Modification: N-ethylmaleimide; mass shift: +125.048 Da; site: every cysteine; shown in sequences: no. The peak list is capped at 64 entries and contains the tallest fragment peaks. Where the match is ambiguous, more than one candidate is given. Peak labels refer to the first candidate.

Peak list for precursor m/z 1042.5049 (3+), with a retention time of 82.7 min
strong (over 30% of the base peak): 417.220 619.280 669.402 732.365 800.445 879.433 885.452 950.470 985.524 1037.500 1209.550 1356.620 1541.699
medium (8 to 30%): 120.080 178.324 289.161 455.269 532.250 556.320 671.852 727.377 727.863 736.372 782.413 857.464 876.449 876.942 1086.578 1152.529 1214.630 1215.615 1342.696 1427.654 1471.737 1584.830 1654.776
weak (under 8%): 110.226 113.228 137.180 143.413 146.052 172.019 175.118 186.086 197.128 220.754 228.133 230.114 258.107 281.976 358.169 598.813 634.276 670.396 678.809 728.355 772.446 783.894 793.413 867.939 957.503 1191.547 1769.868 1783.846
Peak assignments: 175.118 y1 +R, 289.161 y2 +N, 417.220 y4 +GA, 532.250 y5 +D, 619.280 y6 +S, 732.365 y7 +L, 879.433 y8 +F, 950.470 y9 +A, 1037.500 y10 +S, 1152.529 y11 +D, 1209.550 y12 +G, 1356.620 y13 +F, 678.809 y13 2+, 1427.654 y14 +A, 1541.699 y15 +N, 1654.776 y16 +L, 1783.846 y17 +E, 455.269 b4, 556.320 b5 +T, 669.402 b6 +L, 800.445 b7 +M, 857.464 b8 +G, 985.524 b9 +Q, 1086.578 b10 +T, 1214.630 b11 +Q, 1342.696 b12 +Q, 671.852 b12 2+, 1471.737 b13 +E, 736.372 b13 2+, 1584.830 b14 +L, 885.452 b16 2+ +NA, 358.169 y7-NH3 2+, 1191.547 y12-H2O, 598.813 b11-H2O 2+, 727.863 b13-NH3 2+, 783.894 b14-H2O 2+, 876.449 b16-H2O 2+, 876.942 b16-NH3 2+, 772.446 a7, 186.086 int(GQ), 228.133 int(LN), 230.114 int(QT), 258.107 int(QE), 120.080 imm F
Plausible peptides:
- ARLNTLMGQTQQELNAFGDSAFLSDGANR, probability 99%
Mods: none
Molecular formula: C131H209N41O46S
Error: -2.2 ppm
Cleavages seen: 24 of 28
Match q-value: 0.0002
Measured neutral mass: 3124.493 Da
Order taken from the database: A1-N4, G26-A27

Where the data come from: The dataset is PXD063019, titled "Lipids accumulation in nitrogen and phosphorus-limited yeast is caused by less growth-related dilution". The study covers Yarrowia lipolytica and Rhodotorula toruloides. Sample details: strain: IFO0880; material: cells; method: label-free data-dependent acquisition, Orbitrap Fusion Lumos. Digest: trypsin. Acquired with HCD fragmentation.